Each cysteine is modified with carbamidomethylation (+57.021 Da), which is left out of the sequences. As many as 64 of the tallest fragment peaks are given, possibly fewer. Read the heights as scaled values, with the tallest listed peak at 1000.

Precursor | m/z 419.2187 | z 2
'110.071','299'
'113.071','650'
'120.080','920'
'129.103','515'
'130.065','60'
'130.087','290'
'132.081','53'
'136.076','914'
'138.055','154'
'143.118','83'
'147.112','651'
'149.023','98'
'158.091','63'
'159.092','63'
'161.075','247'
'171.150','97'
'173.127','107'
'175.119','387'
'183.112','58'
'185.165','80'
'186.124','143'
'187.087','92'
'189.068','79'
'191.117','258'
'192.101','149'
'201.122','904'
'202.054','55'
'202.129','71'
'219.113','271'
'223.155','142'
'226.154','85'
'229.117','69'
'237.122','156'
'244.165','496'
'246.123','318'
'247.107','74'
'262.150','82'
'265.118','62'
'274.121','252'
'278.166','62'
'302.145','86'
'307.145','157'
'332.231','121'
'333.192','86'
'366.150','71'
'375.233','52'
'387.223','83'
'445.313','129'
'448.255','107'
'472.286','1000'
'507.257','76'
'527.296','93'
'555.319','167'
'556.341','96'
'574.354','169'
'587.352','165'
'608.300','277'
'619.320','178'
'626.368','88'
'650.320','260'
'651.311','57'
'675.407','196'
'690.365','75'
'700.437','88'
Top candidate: FAM[Oxidation]PLSR
How sure: confident, 99%
Close rivals: n/a
PTMs: oxidation on M3 | Intensity explained: 25% | Cleavages seen: 6 of 6 | Measured neutral mass: 836.423 Da | Residues whose order the peaks leave open: none
Annotation:
120.080  imm F
158.091  y1-NH3
175.119  y1
191.117  a2
219.113  b2
262.150  y2
366.150  b3
375.233  y3
472.286  y4
619.320  y5
690.365  y6

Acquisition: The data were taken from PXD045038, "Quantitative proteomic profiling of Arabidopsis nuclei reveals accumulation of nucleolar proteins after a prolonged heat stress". The sample comes from Arabidopsis thaliana. Cleaved with trypsin. MS instrument: Q Exactive Plus.